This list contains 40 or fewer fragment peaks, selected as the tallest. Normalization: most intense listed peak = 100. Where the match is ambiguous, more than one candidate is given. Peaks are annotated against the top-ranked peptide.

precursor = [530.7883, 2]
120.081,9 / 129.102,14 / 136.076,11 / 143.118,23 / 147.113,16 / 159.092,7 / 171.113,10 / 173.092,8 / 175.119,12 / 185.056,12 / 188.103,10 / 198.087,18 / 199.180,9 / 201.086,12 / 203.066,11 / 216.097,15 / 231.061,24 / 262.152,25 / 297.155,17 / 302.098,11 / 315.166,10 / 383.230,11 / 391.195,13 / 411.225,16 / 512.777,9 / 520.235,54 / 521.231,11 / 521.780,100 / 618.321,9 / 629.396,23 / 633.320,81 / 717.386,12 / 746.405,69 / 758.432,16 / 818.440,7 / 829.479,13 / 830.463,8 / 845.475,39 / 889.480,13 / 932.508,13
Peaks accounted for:
175.119	y1
188.103	a2
198.087	b2-H2O
216.097	b2
262.152	y2
297.155	b3-H2O
315.166	b3
391.195	y3
411.225	b4-NH3
520.235	y4
521.780	precursor-H2O 2+
633.320	y5
746.405	y6
845.475	y7
932.508	y8
Call: QSVLLEESR
P(correct): 0.99
Modifications: none; Error: +5.7 ppm; Intensity explained: 61%; Bonds covered: 8 of 8; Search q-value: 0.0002; Neutral mass: 1059.562 Da

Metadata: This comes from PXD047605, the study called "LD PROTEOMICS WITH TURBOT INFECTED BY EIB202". The sample was sourced from Scophthalmus maximus. Sample details: material: liver lipid droplets; time: 48 hours post-injection; treatment: PBS injection (control). enzyme=trypsin. Peptides were fragmented with HCD and the spectra were recorded on Q Exactive HF.